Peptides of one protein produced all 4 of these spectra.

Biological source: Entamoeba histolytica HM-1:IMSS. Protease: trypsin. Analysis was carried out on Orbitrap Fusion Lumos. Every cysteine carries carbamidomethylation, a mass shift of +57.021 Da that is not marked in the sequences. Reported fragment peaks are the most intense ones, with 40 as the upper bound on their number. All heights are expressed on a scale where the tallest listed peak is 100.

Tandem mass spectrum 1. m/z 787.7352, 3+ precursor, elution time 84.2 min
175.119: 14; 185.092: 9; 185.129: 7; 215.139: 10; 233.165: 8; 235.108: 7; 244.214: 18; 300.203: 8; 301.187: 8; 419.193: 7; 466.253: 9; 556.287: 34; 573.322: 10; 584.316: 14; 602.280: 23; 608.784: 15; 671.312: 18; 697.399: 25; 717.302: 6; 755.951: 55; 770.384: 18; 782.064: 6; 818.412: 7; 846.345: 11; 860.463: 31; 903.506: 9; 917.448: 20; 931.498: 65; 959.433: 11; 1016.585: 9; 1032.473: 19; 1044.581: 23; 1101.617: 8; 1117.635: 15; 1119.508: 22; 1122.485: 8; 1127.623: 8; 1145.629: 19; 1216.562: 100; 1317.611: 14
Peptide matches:
- IRENAIYALTPSDFVDYAFR (confidence 99%)
Interpreted peaks:
1216.562 → y10
931.498 → b8
556.287 → y4
860.463 → b7
697.399 → b6
1044.581 → b9
1119.508 → y9
917.448 → y7
1145.629 → b10
1032.473 → y8
770.384 → y6
671.312 → y5
608.784 → y10++
1117.635 → a10
175.119 → y1
584.316 → b5
1317.611 → y11
215.139 → internal LT
573.322 → b10++
1016.585 → a9
466.253 → b8++
903.506 → a8
185.092 → internal PS
1127.623 → b10-H2O
185.129 → internal AI
235.108 → internal YA
782.064 → p-NH3+++

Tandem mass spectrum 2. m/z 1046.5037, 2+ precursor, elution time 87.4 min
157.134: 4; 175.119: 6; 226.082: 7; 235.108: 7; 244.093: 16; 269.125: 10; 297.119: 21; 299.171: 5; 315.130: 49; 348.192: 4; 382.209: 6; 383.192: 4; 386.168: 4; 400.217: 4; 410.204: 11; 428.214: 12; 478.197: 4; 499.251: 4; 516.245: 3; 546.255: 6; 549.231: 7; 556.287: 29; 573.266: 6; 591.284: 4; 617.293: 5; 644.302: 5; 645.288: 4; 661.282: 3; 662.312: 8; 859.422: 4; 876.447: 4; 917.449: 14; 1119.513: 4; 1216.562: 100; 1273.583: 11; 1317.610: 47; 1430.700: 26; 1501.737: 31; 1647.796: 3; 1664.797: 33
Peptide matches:
- ENAIYALTPSDFVDYAFR (confidence 99%)
Interpreted peaks:
1216.562 → y10
315.130 → b3
1317.610 → y11
1664.797 → y14
1501.737 → y13
556.287 → y4
1430.700 → y12
297.119 → b3-H2O
244.093 → b2
917.449 → y7
428.214 → b4
410.204 → b4-H2O
662.312 → b6
226.082 → b2-H2O
235.108 → internal YA
175.119 → y1
546.255 → internal PSDFV
573.266 → b5-H2O
299.171 → internal NAI
644.302 → b6-H2O
400.217 → a4
1119.513 → y9
348.192 → internal AIY
645.288 → b6-NH3
591.284 → b5
876.447 → b8
859.422 → b8-NH3
661.282 → internal PSDFVD

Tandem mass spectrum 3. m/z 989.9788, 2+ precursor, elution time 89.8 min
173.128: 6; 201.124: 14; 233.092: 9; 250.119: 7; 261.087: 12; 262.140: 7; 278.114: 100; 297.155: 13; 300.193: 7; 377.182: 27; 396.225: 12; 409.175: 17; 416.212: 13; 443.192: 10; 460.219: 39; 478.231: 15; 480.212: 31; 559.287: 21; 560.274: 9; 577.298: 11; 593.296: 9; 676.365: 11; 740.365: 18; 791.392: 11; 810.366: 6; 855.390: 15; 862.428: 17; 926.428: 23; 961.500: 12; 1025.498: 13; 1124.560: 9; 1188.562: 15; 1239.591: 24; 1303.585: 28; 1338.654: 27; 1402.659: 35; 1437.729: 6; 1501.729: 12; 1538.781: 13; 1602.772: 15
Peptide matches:
- YNVTVVDYVADFIAM[+15.9949]DK (confidence 99%)
Interpreted peaks:
278.114 → b2
460.219 → b4-H2O
1402.659 → y12
480.212 → y4
1303.585 → y11
1338.654 → y12-CH4SO
377.182 → b3
1239.591 → b11
926.428 → y8
559.287 → b5-H2O
740.365 → y6
409.175 → y3
862.428 → y8-CH4SO
478.231 → b4
1602.772 → y14
1188.562 → y10
855.390 → y7
201.124 → internal VT
1025.498 → y9
416.212 → y4-CH4SO
1538.781 → y14-CH4SO
261.087 → b2-NH3
961.500 → y9-CH4SO
1501.729 → y13
676.365 → b6
577.298 → b5
791.392 → b7
560.274 → b5-NH3
1124.560 → b10
593.296 → y5
250.119 → a2
262.140 → y2
300.193 → internal VTV
1437.729 → y13-CH4SO
173.128 → internal VT-CO

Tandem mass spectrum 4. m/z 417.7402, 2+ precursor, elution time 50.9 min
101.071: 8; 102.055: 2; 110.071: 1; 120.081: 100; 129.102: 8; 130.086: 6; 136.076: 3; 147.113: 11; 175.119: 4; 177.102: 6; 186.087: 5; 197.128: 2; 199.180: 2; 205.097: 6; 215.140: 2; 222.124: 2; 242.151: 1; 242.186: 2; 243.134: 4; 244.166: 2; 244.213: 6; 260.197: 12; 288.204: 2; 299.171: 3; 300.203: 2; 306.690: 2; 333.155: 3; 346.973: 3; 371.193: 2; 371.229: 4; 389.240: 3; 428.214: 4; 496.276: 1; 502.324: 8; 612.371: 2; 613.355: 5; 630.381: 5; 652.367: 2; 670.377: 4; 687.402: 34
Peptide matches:
- FGQLELK (confidence 99%)
Interpreted peaks:
120.081 → imm F
687.402 → y6
260.197 → y2
147.113 → y1
502.324 → y4
101.071 → imm Q
129.102 → y1-H2O
205.097 → b2
177.102 → a2
130.086 → y1-NH3
630.381 → y5
613.355 → y5-NH3
186.087 → internal GQ
670.377 → y6-NH3
243.134 → internal LE
371.229 → y3-H2O
428.214 → internal GQLE
333.155 → b3
299.171 → internal GQL
389.240 → y3
612.371 → y5-H2O
306.690 → y5-H2O++
242.186 → y2-H2O
102.055 → imm E
371.193 → internal QLE
215.140 → internal LE-CO
242.151 → internal QL

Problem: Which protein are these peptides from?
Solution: Short chain dehydrogenase family protein (EHI_165070, C4M1Y9).

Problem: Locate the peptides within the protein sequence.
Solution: YNVTVVDYVADFIAMDK (98-114), FGQLELK (147-153), IRENAIYALTPSDFVDYAFR (243-262), ENAIYALTPSDFVDYAFR (245-262).

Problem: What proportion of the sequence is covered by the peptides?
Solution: They cover 14% of the protein, 44 of its 323 residues.